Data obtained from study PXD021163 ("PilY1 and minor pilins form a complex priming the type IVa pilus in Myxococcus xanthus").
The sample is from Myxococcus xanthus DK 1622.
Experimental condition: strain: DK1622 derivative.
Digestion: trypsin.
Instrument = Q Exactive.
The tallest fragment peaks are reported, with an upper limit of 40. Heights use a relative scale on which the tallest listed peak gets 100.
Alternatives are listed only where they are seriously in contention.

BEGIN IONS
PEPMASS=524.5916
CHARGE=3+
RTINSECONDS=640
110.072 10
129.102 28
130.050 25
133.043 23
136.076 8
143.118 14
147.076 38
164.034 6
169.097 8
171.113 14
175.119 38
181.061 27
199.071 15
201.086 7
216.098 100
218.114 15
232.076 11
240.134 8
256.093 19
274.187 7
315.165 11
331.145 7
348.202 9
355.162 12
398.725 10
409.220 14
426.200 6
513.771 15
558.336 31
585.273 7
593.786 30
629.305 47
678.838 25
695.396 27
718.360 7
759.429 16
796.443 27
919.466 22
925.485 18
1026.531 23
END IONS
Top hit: SQVAC(+57.02)TETHGNLVR - 99%
PTMs: carbamidomethylation on C5
Elemental formula: C63H106N22O23S
Error: +0.5 ppm
Backbone bonds with an ion: 10 of 13
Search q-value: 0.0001
Protein: Lipoprotein (MXAN_6658, Q1CXU8)
Protein positions: 461-474
Taxon: Myxococcus xanthus
Measured neutral mass: 1570.753 Da
Residues whose order the peaks leave open: S1-Q2, G10-L12
Ions assigned: 216.10 is b2 | 629.31 is y11^2 | 175.12 is y1 | 558.34 is y5 | 593.79 is y10^2 | 695.40 is y6 | 796.44 is y7 | 678.84 is y12^2 | 133.04 is C(cam) immonium | 1026.53 is y9 | 925.49 is y8 | 513.77 is y9^2 | 199.07 is b2-NH3 | 171.11 is int. VA | 143.12 is int. VA-CO | 232.08 is int. AC(+57.02) | 315.17 is b3 | 110.07 is H immonium | 398.73 is y7^2 | 348.20 is y6^2 | 274.19 is y2 | 331.15 is int. VAC(+57.02) | 585.27 is y10-NH3^2